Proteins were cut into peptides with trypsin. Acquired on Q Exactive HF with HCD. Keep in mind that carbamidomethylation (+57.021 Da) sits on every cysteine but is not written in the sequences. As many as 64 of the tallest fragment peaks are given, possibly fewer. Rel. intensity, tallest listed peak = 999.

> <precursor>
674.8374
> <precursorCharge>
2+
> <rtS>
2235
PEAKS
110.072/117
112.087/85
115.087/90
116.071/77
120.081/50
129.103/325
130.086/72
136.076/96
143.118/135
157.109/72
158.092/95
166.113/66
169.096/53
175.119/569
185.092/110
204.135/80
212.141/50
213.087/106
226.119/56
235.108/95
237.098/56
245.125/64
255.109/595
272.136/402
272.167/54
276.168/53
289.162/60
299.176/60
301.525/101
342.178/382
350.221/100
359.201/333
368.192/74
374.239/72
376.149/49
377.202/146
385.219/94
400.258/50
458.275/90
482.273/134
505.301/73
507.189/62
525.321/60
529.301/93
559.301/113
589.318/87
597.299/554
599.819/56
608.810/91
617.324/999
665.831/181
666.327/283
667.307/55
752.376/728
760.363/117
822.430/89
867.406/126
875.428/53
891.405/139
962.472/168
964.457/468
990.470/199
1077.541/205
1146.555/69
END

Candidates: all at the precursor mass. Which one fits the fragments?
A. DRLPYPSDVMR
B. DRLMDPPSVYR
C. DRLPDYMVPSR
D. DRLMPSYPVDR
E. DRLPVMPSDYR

Candidate C. Matched b and y fragment ions: 8 for A, 6 for B, 16 for C, 6 for D and 8 for E.

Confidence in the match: 0.99
Fragment annotation: 112.087 is R-NH3 immonium, 136.076 is Y immonium, 157.109 is y1-H2O, 158.092 is y1-NH3, 175.119 is y1, 185.092 is internal PS, 213.087 is internal PD, 245.125 is y2-NH3, 255.109 is b2-NH3, 272.136 is b2, 342.178 is y3-NH3, 359.201 is y3, 368.192 is b3-NH3, 376.149 is internal PDY, 385.219 is b3, 458.275 is y4, 482.273 is b4, 507.189 is internal PDYM, 589.318 is y5, 597.299 is b5, 608.810 is y10-NH3²⁺, 617.324 is y10²⁺, 665.831 is prec-H2O²⁺, 666.327 is prec-NH3²⁺, 752.376 is y6, 760.363 is b6, 867.406 is y7, 891.405 is b7, 962.472 is a8, 964.457 is y8, 990.470 is b8, 1077.541 is y9